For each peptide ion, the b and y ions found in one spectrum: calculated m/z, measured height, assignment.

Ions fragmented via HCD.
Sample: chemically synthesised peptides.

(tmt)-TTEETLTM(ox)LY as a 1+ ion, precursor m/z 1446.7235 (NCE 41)
331.218 / 37 [b1]
432.266 / 29 [b2]
561.308 / 66 [b3]
690.351 / 100 [b4]
791.398 / 65 [b5]
904.482 / 19 [b6]
1005.530 / 8 [b7]

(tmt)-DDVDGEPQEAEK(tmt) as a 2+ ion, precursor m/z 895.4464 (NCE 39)
345.197 / 29 [b1]
376.276 / 55 [y1]
460.224 / 100 [b2]
465.758 / 1 [y6++]
505.318 / 25 [y2]
559.292 / 17 [b3]
576.355 / 37 [y3]
674.319 / 89 [b4]
705.398 / 17 [y4]
731.341 / 27 [b5]
860.383 / 69 [b6]
930.509 / 77 [y6]
957.436 / 3 [b7]
1059.552 / 3 [y7]
1085.495 / 8 [b8]
1116.573 / 24 [y8]
1214.537 / 8 [b9]
1231.600 / 6 [y9]
1285.575 / 4 [b10]
1330.669 / 5 [y10]
1414.617 / 3 [b11]

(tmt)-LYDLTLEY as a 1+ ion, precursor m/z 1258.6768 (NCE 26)
343.254 / 11 [b1]
506.318 / 14 [b2]
621.345 / 62 [b3]
734.429 / 40 [b4]
835.476 / 61 [b5]
916.430 / 1 [y7]
948.560 / 59 [b6]
1077.603 / 100 [b7]